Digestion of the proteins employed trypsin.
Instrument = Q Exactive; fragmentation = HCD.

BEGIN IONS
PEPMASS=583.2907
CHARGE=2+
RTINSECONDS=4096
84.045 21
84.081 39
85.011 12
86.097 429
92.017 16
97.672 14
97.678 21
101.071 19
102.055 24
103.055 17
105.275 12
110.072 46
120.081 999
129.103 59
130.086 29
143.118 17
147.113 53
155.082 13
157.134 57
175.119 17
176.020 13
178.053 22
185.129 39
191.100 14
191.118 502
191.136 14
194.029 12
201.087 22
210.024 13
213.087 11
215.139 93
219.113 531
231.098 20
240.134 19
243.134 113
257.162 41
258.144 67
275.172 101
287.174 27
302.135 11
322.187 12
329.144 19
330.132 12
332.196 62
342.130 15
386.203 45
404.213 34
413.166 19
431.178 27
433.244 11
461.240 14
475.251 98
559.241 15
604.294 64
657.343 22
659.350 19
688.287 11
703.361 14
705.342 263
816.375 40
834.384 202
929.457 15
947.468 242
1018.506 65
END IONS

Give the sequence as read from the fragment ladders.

Precursor (2+) at m/z 583.2907: neutral mass 1164.567 Da.

y ladder from the C-terminus, baseline water + proton = 19.018:
y1 147.113: +128.095 = K
y2 275.172: +128.059 = Q
y3 404.213: +129.041 = E
y4 475.251: +71.038 = A
y5 604.294: +129.043 = E
y6 705.342: +101.048 = T
y7 834.384: +129.042 = E
y8 947.468: +113.084 = L/I
y9 1018.506: +71.038 = A
Whole peptide (MH+) minus the last y ion: 147.07 = F

b series, N-terminal end first, starting from the mass of a proton (1.007):
b2 219.113: +218.106 = a gap (could be A + F, in either order)
b3 332.196: +113.083 = L/I
b4 461.240: +129.044 = E

Record: peptide FALETEAEQK, matched; mass 1164.566 Da, calculated. The mass differences alone cannot distinguish L from I.

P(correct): 99%
What each peak is: 147.113 (y1), 275.172 (y2), 404.213 (y3), 475.251 (y4), 604.294 (y5), 705.342 (y6), 834.384 (y7), 947.468 (y8), 1018.506 (y9), 219.113 (b2), 332.196 (b3), 461.240 (b4), 129.103 (y1-H2O), 130.086 (y1-NH3), 257.162 (y2-H2O), 258.144 (y2-NH3), 386.203 (y3-H2O), 816.375 (y7-H2O), 929.457 (y8-H2O), 191.118 (a2), 433.244 (a4), 157.134 (internal AL-CO), 185.129 (internal AL), 201.087 (internal EA), 213.087 (internal ET-H2O), 215.139 (internal LE-CO), 231.098 (internal ET), 243.134 (internal LE), 302.135 (internal TEA), 329.144 (internal AEQ), 330.132 (internal EAE), 431.178 (internal ETEA), 84.045 (Imm-E-H2O), 84.081 (Imm-K-NH3), 86.097 (Imm-L/I), 101.071 (Imm-Q), 102.055 (Imm-E), 120.081 (Imm-F)